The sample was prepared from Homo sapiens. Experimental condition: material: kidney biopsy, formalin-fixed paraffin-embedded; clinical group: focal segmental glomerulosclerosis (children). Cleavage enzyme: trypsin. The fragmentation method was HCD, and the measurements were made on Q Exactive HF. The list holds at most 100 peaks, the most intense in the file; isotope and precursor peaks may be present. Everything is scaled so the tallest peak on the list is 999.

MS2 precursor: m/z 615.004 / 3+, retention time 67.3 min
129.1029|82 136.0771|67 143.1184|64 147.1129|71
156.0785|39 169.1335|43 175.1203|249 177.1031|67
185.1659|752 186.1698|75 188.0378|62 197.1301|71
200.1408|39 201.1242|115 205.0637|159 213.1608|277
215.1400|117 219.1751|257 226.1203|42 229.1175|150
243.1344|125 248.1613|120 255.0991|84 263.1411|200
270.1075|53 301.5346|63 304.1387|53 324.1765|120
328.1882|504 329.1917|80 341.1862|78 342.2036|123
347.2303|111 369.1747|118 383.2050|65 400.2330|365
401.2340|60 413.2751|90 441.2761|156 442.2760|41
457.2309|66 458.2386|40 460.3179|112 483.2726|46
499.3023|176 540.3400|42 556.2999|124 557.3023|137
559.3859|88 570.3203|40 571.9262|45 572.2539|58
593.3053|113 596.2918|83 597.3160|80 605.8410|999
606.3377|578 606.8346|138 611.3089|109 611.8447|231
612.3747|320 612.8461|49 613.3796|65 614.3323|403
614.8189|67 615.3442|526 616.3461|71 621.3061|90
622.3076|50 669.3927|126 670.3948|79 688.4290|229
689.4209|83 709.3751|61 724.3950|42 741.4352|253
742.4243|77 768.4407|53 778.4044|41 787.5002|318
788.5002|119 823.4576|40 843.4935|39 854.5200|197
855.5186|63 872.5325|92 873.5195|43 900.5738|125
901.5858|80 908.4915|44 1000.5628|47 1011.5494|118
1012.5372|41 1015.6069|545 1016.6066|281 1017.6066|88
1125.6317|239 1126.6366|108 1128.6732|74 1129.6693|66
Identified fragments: 175.1203 is y1, 205.0637 is b2, 270.1075 is int. PDG, 304.1387 is b3, 342.2036 is int. VLE, 383.2050 is y3-NH3, 400.2330 is y3, 401.2340 is y3 iso1, 499.3023 is y4, 611.3089 is int. PDGVLE, 611.8447 is y11++, 612.3747 is y5, 613.3796 is y5 iso1, 621.3061 is b6, 622.3076 is b6 iso1, 724.3950 is y6-NH3, 741.4352 is y6, 854.5200 is y7, 855.5186 is y7 iso1, 1125.6317 is y10, 1126.6366 is y10 iso1
Sequence: GM(ox)VFGIPDGVLELVPQR - high, 99%
Explained intensity: 22% | Backbone bonds with an ion: 10 of 16 | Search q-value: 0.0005 | Protein match: Basement membrane-specific heparan sulfate proteoglycan core protein (HSPG2, P98160) | Measured neutral mass: 1841.990 Da
Apparently also in the isolation window: VLDLVEVLVTK [z=2] - 147.1129 is y1, 213.1608 is b2, 248.1613 is y2, 328.1882 is b3, 347.2303 is y3, 441.2761 is b4, 460.3179 is y4, 540.3400 is b5, 559.3859 is y5, 688.4290 is y6, 787.5002 is y7, 1015.6069 is y9